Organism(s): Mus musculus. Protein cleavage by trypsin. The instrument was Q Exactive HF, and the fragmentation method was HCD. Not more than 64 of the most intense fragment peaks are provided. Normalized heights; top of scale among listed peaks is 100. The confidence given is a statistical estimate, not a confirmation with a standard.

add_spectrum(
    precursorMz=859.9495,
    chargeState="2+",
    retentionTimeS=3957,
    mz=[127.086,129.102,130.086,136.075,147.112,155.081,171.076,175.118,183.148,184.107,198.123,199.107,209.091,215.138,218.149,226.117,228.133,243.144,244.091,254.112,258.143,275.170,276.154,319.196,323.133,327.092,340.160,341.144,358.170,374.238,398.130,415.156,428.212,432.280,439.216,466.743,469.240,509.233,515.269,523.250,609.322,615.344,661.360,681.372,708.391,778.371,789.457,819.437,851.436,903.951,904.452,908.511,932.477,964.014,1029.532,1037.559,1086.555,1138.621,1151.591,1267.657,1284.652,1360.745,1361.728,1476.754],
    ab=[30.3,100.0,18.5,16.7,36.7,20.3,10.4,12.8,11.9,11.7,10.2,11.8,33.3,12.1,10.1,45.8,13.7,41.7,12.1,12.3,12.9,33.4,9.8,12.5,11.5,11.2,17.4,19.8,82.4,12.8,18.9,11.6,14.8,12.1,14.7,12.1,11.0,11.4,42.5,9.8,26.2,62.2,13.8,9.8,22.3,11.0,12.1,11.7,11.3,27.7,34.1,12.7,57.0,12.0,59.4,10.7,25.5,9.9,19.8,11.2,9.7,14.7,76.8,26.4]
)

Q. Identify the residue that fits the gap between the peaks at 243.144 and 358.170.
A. Gap: 115.026 | Match: aspartate (D) | Residue mass: 115.027

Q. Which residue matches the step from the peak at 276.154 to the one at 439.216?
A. The spacing of 163.062 matches tyrosine (Y), whose residue mass is 163.063.

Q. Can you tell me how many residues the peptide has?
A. Residue count: 15.

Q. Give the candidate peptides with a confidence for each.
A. NKDPLNETVVGLYQ(deam)K (secure, 98%)

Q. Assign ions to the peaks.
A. 147.112 y1; 276.154 y2; 439.216 y3; 609.322 y5; 708.391 y6; 908.511 y8; 1037.559 y9; 1151.591 y10; 1361.728 y12; 681.372 y12(2+); 1476.754 y13; 243.144 b2; 358.170 b3; 129.102 y1-18; 130.086 y1-17; 258.143 y2-18; 226.117 b2-17; 340.160 b3-18; 341.144 b3-17; 851.436 precursor-17(2+); 136.075 imm. Y

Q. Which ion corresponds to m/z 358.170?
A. Ion: b3. m/z: 358.170. Corresponds to the first 3 residues (NKD), charge 1+.

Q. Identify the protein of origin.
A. Myosin-2 (Myh2, G3UW82), residues 600 to 614 (not unique: other genes encoding it, 6).